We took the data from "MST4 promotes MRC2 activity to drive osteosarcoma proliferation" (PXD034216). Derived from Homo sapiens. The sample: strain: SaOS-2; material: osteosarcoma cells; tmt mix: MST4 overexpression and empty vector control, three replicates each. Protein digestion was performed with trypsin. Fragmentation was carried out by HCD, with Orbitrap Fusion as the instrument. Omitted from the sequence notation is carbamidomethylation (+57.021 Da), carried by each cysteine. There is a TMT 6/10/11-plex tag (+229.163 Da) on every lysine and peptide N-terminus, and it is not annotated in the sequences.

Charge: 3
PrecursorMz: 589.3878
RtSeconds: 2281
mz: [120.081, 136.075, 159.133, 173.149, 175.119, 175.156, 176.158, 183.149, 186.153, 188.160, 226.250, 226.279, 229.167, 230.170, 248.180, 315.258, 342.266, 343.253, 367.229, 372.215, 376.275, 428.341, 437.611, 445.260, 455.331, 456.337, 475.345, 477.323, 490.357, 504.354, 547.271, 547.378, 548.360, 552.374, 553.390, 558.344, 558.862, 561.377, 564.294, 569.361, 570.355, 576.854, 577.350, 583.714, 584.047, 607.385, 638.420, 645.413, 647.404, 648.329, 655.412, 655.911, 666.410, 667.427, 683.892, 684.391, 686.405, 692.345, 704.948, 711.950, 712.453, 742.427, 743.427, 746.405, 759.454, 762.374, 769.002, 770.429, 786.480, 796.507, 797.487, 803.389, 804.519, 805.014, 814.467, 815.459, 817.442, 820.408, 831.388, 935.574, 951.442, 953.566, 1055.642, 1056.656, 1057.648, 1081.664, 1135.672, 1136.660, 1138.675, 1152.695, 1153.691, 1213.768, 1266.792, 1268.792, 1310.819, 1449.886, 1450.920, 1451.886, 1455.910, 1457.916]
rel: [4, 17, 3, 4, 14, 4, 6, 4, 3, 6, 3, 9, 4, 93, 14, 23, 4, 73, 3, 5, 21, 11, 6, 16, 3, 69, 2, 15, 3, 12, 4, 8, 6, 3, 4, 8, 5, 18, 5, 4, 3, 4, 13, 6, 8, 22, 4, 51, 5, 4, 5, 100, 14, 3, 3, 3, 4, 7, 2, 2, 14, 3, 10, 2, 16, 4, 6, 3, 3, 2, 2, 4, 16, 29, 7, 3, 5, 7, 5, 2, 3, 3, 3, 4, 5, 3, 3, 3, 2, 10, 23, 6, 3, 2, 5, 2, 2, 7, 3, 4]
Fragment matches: 376.275 (y1 +K) | 477.323 (y2 +T) | 548.360 (y3 +A) | 645.413 (y4 +P) | 759.454 (y5 +N) | 558.862 (y6^2 +K) | 1213.768 (y7 +P) | 607.385 (y7^2) | 1310.819 (y8 +P) | 655.911 (y8^2) | 437.611 (y8^3) | 712.453 (y9^2 +L) | 343.253 (b1 +L) | 456.337 (b2 +L) | 553.390 (b3 +P) | 504.354 (b5^2 +PK) | 561.377 (b6^2 +N) | 742.427 (y5-17) | 647.404 (y8-17^2) | 552.374 (b6-18^2) | 315.258 (a1) | 428.341 (a2) | 583.714 (parent-17^3) | 569.361 (internal PKN) | 666.410 (internal PPKN) | 230.170 (tag ion) | 584.047 (parent-17^3 M+1)
Interpretation: LLPPKNPATK
Match probability: 99%
Other contenders: n/a
PTMs: only the fixed ones | Elemental formula: C74[13C]12H147N16[15N]3O19 | Error: -1.0 ppm | Bond coverage: 9 of 9 | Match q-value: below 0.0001 | Organism: Homo sapiens | Measured neutral mass: 1765.142 Da | Order not fixed by the main ion series: none